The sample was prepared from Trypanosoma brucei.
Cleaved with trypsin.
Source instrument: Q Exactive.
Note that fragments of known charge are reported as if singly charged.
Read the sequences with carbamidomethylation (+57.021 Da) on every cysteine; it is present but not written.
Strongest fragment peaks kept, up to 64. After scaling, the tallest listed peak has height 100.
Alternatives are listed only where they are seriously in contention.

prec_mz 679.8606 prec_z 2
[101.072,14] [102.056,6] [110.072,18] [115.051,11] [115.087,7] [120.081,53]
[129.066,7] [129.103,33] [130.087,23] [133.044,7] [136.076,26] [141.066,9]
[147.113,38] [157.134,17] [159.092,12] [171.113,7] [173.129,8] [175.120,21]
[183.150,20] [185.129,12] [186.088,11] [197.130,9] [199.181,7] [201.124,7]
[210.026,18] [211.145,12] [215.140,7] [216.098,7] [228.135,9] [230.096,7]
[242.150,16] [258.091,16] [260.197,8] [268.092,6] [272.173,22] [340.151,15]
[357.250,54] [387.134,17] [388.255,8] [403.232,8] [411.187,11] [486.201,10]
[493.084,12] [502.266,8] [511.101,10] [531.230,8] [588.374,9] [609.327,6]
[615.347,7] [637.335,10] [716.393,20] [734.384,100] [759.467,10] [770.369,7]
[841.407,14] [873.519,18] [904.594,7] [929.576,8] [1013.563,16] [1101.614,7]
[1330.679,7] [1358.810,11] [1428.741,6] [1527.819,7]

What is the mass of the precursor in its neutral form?
1357.707 Da = 2 × (m/z − 1.00728).

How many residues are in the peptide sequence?
Residues: 11.

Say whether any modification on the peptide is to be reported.
None to report.

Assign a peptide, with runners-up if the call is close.
PCEVWVSILQK, 0.98

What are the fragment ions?
101.07  imm Q
102.06  imm E
129.10  y1-18
130.09  y1-17
133.04  imm C(cam)
147.11  y1
159.09  imm W
230.10  a2
258.09  b2
387.13  b3
388.26  y3
486.20  b4
588.37  y5
873.52  y7

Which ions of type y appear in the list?
y1, y3, y5 and y7.

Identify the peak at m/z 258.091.
m/z 258.091: b2, the first 2 residues (PC), charge 1+.